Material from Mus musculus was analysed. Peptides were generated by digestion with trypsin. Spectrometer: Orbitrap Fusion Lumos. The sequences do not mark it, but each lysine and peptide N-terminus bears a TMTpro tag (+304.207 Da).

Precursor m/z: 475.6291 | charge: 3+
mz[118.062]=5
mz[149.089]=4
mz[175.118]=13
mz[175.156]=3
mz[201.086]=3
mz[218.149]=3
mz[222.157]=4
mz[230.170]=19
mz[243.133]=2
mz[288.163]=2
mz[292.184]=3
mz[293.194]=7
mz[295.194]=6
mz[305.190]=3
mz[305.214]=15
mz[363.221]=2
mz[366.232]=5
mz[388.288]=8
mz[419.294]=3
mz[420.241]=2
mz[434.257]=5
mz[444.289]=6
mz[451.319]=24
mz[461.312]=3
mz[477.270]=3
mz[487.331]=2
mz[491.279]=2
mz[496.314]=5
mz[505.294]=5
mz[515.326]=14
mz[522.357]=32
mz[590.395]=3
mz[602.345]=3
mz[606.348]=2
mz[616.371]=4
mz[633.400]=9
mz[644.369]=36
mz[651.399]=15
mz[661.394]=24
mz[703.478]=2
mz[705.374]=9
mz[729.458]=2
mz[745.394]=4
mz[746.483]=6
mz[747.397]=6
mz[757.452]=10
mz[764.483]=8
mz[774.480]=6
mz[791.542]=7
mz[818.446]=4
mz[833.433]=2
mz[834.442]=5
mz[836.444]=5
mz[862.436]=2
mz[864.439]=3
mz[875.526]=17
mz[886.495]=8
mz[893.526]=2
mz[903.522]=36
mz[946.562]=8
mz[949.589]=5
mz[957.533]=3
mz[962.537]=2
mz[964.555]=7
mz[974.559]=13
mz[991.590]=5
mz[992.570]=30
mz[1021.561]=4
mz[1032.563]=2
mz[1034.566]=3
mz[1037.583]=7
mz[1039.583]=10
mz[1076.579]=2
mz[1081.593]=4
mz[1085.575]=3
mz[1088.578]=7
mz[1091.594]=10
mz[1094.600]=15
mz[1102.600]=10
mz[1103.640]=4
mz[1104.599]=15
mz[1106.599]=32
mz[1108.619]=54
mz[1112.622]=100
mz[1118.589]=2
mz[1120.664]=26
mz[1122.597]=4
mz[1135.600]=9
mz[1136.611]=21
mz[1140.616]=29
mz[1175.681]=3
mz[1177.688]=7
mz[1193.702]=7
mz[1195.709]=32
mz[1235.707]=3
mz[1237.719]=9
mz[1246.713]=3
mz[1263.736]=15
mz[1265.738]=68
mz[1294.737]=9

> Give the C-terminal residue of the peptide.
Residue: lysine (K).

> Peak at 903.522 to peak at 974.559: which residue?
A difference of 71.037 is observed; it matches alanine (A), residue mass 71.037.

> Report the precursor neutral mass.
The m/z less the proton mass (1.00728), all multiplied by 3, is 1423.865 Da.

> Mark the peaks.
305.214 → whole tag
451.319 → y1
461.312 → b1
515.326 → b2-NH3
522.357 → y2
633.400 → a3
644.369 → b3-NH3
651.399 → y3
661.394 → b3
746.483 → a4
757.452 → b4-NH3
764.483 → y4
774.480 → b4
875.526 → a5
886.495 → b5-NH3
893.526 → y5
903.522 → b5
946.562 → a6
957.533 → b6-NH3
964.555 → y6
974.559 → b6

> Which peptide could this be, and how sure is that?
RAELEAK
Confidence in the match: confident, 99%

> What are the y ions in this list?
y1, y2, y3, y4, y5 and y6.

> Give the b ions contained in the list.
b1, b3, b4, b5 and b6.

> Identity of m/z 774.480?
The ion b4 gives the peak at m/z 774.480; it corresponds to the first 4 residues (RAEL), charge 1+.